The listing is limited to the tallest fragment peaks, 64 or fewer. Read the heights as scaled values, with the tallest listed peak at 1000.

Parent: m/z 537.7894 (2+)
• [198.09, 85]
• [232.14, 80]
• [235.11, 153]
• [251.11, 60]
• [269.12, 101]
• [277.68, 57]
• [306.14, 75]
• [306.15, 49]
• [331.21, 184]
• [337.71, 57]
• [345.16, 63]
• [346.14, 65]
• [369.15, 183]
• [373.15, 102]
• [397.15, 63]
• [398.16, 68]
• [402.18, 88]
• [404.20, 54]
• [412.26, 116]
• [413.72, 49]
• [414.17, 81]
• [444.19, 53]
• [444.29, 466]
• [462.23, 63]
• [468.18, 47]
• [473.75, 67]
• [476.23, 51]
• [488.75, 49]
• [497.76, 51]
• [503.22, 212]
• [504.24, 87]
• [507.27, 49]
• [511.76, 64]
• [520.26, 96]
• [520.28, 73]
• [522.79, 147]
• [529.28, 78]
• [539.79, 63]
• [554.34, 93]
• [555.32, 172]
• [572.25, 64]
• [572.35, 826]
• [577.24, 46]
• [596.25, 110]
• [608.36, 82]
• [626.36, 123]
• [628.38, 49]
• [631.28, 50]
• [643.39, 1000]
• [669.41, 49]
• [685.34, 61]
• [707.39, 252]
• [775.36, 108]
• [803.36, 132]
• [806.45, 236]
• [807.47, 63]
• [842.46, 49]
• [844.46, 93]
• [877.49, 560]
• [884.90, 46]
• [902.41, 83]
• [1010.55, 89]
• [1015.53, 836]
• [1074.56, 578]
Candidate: S[-18.0106]AGAYAQLVGR
Reliability: 85%
Chemical formula: C47H75N15O14; Precursor mass error: +2.3 ppm; Share of listed intensity explained: 54%; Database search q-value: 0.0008; From protein: Large ribosomal subunit protein uL2 (rplB, B8H4D7); Measured neutral mass: 1073.564 Da; Stretches of unproven order: S1-G3, G10-R11
Labelled peaks: b3 at 198.09; y2 at 232.14; int AY at 235.11; b4-H2O at 251.11; b4 at 269.12; y3 at 331.21; b5-H2O at 414.17; y4 at 444.29; b6 at 503.22; parent-NH3²⁺ at 529.28; y5-NH3 at 555.32; y5 at 572.35; y6-NH3 at 626.36; b7 at 631.28; y6 at 643.39; y7 at 806.45; y8 at 877.49; parent at 1074.56

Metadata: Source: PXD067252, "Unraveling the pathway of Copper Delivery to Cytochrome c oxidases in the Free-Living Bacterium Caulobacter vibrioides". Sample source (organism): Caulobacter vibrioides NA1000. Sample conditions: strain: NA1000; material: whole cells. Proteolytic enzyme: trypsin. Note that the instrument was timsTOF Pro.